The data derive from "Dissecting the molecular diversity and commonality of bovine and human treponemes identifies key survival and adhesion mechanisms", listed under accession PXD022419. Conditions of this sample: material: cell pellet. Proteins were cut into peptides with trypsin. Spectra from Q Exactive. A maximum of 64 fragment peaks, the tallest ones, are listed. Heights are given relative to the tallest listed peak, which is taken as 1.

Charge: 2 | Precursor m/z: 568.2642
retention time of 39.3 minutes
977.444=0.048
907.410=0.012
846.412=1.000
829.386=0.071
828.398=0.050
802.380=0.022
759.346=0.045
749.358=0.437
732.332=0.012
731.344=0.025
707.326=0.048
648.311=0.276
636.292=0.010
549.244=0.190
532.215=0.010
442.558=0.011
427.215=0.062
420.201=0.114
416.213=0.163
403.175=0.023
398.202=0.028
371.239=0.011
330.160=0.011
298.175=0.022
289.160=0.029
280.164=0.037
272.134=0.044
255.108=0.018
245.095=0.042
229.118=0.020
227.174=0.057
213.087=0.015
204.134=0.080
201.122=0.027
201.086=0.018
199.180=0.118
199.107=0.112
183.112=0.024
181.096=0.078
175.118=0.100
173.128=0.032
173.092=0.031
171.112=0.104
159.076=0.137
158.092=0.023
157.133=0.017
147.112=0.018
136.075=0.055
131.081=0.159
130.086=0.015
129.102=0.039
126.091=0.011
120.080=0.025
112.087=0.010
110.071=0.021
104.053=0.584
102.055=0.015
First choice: SAMPTVEMNR
Conf.: confident
PTMs: none; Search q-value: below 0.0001; Protein match: Tyrosine--tRNA ligase (tyrS, A0AA87NVM3); Location: 339-348; Observed mass: 1134.514 Da; Residues whose order the peaks leave open: S1-A2
Identified fragments:
* 175.118 = y1
* 289.160 = y2
* 420.201 = y3
* 549.244 = y4
* 648.311 = y5
* 749.358 = y6
* 846.412 = y7
* 977.444 = y8
* 159.076 = b2
* 158.092 = y1-17
* 272.134 = y2-17
* 403.175 = y3-17
* 532.215 = y4-17
* 731.344 = y6-18
* 732.332 = y6-17
* 828.398 = y7-18
* 829.386 = y7-17
* 131.081 = a2
* 171.112 = int. PT-28
* 173.128 = int. TV-28
* 181.096 = int. PT-18
* 183.112 = int. TV-18
* 199.107 = int. PT
* 201.122 = int. TV
* 229.118 = int. VE
* 280.164 = int. PTV-18
* 298.175 = int. PTV
* 427.215 = int. PTVE
* 102.055 = E immonium
* 104.053 = M immonium
* 112.087 = R-17 immonium